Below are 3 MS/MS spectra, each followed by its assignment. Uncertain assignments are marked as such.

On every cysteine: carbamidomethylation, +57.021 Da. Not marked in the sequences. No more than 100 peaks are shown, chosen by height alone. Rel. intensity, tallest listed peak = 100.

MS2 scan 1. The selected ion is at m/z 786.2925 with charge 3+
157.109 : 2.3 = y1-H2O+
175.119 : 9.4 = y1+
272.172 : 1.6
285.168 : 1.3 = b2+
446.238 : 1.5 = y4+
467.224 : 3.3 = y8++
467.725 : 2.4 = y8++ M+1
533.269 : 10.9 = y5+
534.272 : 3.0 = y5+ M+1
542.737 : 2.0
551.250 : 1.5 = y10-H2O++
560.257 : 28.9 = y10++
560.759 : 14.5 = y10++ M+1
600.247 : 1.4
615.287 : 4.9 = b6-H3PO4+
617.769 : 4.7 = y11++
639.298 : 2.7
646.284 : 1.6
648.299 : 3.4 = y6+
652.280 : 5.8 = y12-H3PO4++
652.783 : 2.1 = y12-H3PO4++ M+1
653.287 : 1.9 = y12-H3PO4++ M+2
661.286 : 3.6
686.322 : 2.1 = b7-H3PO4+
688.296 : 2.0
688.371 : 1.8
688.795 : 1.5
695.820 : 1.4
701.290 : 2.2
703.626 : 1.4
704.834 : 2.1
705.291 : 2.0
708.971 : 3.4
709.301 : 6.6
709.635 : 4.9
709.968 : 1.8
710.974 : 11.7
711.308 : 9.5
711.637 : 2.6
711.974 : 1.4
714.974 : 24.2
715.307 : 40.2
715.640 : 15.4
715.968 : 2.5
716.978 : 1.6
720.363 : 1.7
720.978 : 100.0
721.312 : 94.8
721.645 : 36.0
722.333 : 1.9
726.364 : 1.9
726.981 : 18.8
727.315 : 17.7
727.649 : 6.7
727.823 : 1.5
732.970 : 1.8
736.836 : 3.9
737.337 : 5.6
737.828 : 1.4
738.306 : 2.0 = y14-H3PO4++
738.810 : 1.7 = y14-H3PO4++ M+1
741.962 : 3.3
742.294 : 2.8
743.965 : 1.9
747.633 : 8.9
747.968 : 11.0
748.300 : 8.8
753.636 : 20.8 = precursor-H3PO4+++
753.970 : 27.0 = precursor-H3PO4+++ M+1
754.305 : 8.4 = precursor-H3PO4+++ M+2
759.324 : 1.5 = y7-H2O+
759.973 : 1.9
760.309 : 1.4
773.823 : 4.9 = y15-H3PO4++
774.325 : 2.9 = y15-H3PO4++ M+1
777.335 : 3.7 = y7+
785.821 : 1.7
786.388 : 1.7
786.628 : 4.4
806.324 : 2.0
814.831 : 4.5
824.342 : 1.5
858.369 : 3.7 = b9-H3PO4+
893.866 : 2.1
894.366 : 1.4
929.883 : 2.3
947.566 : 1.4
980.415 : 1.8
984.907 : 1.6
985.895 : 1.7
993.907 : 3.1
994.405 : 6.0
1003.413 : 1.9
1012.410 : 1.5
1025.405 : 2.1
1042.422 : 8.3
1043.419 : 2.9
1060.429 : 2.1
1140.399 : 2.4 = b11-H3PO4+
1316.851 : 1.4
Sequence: RQSS(ph)SSAGDS(ph)DGEREDSAAER (40%) or RQSSSS(ph)AGDS(ph)DGEREDSAAER (30%) or RQSSS(ph)SAGDS(ph)DGEREDSAAER (20%) or RQS(ph)SSSAGDS(ph)DGEREDSAAER (10%)
The doubt is over which residue is modified.

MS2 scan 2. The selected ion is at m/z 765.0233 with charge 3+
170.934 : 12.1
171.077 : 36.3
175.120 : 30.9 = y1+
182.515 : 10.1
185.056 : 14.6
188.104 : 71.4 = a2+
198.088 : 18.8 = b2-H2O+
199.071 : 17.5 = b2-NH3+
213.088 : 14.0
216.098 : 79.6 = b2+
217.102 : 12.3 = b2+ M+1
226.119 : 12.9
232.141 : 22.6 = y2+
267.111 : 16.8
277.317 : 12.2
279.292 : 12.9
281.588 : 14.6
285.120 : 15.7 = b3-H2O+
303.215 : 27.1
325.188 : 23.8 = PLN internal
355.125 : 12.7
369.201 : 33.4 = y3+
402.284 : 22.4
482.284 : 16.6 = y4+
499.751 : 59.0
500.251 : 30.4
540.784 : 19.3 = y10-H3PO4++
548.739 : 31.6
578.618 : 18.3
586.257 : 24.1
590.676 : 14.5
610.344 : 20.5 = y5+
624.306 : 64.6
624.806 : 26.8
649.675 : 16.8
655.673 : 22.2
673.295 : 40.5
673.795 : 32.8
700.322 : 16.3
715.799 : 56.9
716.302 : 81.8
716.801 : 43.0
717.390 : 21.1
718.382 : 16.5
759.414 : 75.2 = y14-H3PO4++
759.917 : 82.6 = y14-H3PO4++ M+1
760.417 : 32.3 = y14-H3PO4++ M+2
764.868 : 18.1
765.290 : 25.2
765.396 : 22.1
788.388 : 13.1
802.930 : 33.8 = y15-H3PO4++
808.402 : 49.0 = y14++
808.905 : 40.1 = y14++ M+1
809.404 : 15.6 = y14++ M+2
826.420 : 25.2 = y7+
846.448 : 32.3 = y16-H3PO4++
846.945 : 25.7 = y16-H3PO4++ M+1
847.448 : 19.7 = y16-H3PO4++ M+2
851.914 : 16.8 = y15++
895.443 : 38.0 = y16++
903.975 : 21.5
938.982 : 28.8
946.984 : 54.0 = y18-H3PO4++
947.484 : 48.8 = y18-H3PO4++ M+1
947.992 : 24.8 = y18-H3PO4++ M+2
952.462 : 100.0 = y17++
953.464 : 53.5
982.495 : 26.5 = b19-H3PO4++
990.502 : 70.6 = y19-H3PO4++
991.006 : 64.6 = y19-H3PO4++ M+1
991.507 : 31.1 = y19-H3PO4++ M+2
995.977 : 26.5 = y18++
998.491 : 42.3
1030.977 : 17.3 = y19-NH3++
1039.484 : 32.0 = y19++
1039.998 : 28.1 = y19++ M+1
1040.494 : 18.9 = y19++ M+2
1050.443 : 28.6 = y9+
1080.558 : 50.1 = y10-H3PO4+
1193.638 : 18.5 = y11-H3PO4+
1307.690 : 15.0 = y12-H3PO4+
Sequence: NTSSNSSPLNLKGS(ph)SEQLHGR (85%) or NTSSNSSPLNLKGSS(ph)EQLHGR (10%)
The doubt is over which residue is modified.
Modifications: phosphorylation on S14
Monoisotopic mass: 2292.0496 Da
Explained intensity: 59%

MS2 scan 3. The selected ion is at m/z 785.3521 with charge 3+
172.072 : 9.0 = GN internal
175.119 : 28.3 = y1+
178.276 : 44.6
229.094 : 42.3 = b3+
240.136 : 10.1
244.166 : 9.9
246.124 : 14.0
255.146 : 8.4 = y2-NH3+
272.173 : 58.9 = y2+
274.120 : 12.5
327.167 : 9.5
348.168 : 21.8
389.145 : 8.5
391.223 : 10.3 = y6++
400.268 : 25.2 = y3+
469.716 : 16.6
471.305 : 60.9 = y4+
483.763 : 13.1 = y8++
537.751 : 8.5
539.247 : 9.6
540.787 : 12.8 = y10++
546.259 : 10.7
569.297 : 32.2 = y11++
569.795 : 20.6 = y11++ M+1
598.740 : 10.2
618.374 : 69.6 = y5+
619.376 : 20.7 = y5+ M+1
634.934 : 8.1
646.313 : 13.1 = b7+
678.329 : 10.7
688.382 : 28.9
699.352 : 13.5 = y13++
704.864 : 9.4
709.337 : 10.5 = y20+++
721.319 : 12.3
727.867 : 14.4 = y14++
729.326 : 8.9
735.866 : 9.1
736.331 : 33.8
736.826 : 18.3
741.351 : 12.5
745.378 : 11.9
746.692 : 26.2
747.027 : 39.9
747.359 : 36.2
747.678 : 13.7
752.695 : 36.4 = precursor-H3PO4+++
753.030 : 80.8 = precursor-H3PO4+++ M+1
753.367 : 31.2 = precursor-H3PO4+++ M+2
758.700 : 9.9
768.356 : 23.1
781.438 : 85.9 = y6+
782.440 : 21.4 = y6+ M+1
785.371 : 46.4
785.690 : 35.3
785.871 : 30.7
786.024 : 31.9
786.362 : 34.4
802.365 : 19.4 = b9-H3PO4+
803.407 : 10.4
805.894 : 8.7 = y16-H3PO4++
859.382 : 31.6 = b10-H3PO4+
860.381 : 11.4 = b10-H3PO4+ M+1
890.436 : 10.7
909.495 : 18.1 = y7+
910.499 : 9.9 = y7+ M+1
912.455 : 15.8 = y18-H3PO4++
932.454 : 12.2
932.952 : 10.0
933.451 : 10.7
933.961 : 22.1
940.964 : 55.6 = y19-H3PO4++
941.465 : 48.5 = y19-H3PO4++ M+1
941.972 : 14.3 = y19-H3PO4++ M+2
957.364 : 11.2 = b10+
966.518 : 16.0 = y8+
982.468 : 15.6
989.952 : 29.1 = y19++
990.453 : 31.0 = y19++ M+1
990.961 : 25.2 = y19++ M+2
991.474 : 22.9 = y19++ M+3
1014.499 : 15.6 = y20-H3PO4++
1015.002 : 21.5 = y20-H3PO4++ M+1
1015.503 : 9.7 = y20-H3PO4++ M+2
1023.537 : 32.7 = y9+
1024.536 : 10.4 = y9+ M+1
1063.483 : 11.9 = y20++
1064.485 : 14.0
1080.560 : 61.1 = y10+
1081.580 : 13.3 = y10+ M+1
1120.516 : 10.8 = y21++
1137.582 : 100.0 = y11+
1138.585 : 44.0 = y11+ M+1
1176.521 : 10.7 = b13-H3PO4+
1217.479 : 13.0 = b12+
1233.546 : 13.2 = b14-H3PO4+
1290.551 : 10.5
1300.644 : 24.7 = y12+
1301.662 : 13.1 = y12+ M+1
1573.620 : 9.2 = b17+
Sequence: GGNFGGRS(ph)SGPYGGGGQYFAKPR (55%) or GGNFGGRSS(ph)GPYGGGGQYFAKPR (45%)
The doubt is over which residue is modified.

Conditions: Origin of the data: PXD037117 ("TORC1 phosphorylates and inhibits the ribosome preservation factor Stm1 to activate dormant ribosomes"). The study's record names Saccharomyces cerevisiae and Homo sapiens. Spectrometer: Orbitrap Fusion Lumos.